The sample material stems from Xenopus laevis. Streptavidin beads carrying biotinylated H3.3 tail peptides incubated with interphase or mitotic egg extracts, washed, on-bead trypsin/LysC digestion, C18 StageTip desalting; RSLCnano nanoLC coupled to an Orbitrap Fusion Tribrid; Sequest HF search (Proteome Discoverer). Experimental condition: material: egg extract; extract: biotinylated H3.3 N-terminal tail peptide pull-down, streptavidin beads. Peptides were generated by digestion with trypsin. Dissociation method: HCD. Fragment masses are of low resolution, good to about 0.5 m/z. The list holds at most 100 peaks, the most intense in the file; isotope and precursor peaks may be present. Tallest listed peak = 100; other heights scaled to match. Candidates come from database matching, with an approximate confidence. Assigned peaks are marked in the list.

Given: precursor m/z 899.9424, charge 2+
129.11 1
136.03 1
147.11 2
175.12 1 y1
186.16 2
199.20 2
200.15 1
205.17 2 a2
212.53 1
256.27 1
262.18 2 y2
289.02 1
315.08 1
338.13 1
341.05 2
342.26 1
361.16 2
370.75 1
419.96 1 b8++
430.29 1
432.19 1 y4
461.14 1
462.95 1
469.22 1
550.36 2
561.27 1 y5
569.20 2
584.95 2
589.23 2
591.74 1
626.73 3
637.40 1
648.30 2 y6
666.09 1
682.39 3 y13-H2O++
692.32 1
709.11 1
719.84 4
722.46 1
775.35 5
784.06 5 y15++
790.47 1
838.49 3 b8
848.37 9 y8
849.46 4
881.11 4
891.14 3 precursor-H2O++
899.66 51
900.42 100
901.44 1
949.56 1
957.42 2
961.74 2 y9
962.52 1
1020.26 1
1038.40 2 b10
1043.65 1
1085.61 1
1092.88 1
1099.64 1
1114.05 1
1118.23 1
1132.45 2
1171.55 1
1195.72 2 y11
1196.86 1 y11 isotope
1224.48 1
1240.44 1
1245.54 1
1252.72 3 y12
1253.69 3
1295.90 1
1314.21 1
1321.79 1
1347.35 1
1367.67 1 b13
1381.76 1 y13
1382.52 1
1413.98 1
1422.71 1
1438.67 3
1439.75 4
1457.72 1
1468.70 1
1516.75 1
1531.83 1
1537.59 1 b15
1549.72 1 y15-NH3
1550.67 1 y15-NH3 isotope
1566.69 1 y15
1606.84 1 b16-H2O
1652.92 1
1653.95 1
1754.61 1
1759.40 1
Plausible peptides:
1) TMQGEGPHLSLSEAVSR (99%)
Formula: C74H123N23O27S
Monoisotopic mass: 1797.8679 Da
Bonds covered: 12 of 16
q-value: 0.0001